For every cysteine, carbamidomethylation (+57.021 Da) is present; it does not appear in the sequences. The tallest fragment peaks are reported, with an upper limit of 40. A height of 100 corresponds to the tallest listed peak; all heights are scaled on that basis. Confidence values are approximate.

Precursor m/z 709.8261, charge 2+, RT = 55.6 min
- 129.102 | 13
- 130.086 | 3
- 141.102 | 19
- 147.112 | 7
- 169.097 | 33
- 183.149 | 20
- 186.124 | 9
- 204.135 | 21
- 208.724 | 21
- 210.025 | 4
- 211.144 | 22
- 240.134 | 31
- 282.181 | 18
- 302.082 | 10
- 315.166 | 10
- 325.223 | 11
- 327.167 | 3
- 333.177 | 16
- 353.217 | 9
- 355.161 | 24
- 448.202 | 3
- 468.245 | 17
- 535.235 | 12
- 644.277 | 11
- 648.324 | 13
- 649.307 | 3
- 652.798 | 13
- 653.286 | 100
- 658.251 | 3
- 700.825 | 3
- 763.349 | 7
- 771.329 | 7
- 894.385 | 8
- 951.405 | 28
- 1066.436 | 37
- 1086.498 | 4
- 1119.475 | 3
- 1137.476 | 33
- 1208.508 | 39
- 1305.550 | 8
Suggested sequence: IPAAN[+0.9840]GMDLSDEGK
ID confidence: very strong
Intensity explained: 91%; Cleavages seen: 13 of 13; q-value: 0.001; Taxon: Liquorilactobacillus hordei; Precursor neutral mass: 1417.638 Da; Order not fixed by the main ion series: none
Peak annotations: y1-H2O 129.102 | y1-NH3 130.086 | int PA-CO 141.102 | y1 147.112 | int PA 169.097 | a2 183.149 | y2-H2O 186.124 | y2 204.135 | b2 211.144 | int PAA 240.134 | b3 282.181 | y3-H2O 315.166 | a4 325.223 | y3 333.177 | b4 353.217 | int PAAN[+0.9840] 355.161 | y4 448.202 | b5 468.245 | y5 535.235 | y13-H2O 2+ 644.277 | y6 648.324 | y13 2+ 653.286 | precursor-H2O 2+ 700.825 | y7 763.349 | b8 771.329 | y8 894.385 | y9 951.405 | y10 1066.436 | y11-H2O 1119.475 | y11 1137.476 | y12 1208.508 | y13 1305.550

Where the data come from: Conditions of this sample: organism: Liquorilactobacillus hordei; strain: TMW 1.1822; material: whole culture cells; treatment: none (single culture); time: 10 hour; medium: water kefir medium. Enzyme: trypsin. Instrument: Q Exactive HF, HCD.